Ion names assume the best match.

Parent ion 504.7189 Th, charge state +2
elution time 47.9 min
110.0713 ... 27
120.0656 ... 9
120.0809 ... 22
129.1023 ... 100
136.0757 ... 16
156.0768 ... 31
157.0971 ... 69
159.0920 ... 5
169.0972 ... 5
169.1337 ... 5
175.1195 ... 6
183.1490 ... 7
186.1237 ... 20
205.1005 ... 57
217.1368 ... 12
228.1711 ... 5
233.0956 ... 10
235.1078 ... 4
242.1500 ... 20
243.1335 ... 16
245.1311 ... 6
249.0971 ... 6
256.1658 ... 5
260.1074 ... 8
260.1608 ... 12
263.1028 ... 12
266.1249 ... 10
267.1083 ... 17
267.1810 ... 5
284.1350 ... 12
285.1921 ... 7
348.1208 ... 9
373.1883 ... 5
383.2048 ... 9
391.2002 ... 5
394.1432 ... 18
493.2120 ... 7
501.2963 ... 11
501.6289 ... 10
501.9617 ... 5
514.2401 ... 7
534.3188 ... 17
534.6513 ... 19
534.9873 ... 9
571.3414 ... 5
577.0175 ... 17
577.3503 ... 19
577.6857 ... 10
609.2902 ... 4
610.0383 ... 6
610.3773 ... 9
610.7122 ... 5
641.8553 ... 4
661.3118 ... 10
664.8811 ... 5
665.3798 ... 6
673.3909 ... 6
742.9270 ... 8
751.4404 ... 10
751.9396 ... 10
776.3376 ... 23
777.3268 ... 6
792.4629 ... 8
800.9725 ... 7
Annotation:
| m/z | ion |
|---|---|
| 156.08 | y1 |
| 284.14 | y2 |
| 383.20 | y3 |
| 514.24 | y4 |
| 661.31 | y5 |
| 776.34 | y6 |
| 233.10 | b2 |
| 348.12 | b3 |
| 266.12 | y2-18 |
| 267.11 | y2-17 |
| 205.10 | a2 |
| 394.14 | int. MDF |
| 493.21 | int. DFMV |
| 110.07 | imm H |
| 120.08 | imm F |
Proposed peptide: TMDFMVQH
Confidence in the match: 99%
Could also be: none close
Modifications: none
Calculated mass: 1007.4205 Da
Precursor mass error: +2.7 ppm
Matched intensity: 31%
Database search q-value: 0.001
Protein: Sulfotransferase 1A3 (SULT1A3, P0DMM9)
Species: Homo sapiens
Precursor neutral mass: 1007.423 Da
Order taken from the database: T1-M2

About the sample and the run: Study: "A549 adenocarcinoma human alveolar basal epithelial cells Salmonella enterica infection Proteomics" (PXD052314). The study covers Escherichia coli and Homo sapiens. Sample details: strain: A549; material: cells. The experiment did not involve protease digestion of the sample. Setup: Orbitrap Exploris 480, HCD.